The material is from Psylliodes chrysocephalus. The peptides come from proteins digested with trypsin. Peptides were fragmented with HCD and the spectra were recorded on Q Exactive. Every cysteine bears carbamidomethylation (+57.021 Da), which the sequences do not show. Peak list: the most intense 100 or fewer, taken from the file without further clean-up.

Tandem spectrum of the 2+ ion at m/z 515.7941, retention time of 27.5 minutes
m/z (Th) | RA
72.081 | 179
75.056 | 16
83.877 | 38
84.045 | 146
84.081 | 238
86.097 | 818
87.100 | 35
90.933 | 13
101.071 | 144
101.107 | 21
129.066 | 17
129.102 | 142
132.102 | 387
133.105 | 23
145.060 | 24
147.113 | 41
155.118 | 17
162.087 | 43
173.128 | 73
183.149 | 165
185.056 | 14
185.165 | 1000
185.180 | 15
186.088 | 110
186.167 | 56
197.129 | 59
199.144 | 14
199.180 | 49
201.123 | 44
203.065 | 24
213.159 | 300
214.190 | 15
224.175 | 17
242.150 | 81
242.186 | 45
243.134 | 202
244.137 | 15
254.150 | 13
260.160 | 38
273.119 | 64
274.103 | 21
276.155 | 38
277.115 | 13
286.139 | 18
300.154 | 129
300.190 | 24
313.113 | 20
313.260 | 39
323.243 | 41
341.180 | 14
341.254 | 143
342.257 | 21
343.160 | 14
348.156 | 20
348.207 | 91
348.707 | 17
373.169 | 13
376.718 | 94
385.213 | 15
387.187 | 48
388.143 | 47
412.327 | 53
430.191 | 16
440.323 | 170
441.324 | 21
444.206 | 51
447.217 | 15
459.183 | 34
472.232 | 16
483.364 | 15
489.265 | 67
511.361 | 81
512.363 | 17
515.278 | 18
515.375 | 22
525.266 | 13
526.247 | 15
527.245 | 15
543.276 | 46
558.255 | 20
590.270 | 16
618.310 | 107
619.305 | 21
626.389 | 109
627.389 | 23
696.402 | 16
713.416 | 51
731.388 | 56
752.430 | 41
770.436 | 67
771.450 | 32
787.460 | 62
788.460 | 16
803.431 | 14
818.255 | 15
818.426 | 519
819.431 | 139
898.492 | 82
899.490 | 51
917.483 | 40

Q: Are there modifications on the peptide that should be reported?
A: No, none to report.

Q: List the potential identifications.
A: LVSIENVEK
Chance of being right: 99%

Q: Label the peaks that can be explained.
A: 72.081 -> Imm-V, 84.045 -> Imm-E-H2O, 84.081 -> Imm-K-NH3, 86.097 -> Imm-L/I, 87.100 -> Imm-L/I isotope, 101.107 -> Imm-K, 129.102 -> y1-H2O+, 147.113 -> y1+, 173.128 -> SI-CO internal, 185.165 -> a2+, 186.167 -> a2+ isotope, 201.123 -> SI internal, 213.159 -> b2+, 243.134 -> IE internal, 244.137 -> IE internal isotope, 276.155 -> y2+, 300.190 -> b3+, 343.160 -> ENV internal, 444.206 -> SIEN internal, 472.232 -> y4-NH3+, 489.265 -> y4+, 618.310 -> y5+, 731.388 -> y6+, 818.426 -> y7+, 819.431 -> y7+ isotope, 917.483 -> y8+

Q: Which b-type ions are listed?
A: b2 and b3.

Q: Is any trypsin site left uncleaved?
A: There are none.

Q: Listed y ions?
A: y1, y2, y4, y5, y6, y7 and y8.

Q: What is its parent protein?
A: C-type lectin domain-containing protein (PSYICH_LOCUS13217, A0A9P0D2A9), residues 202 to 210.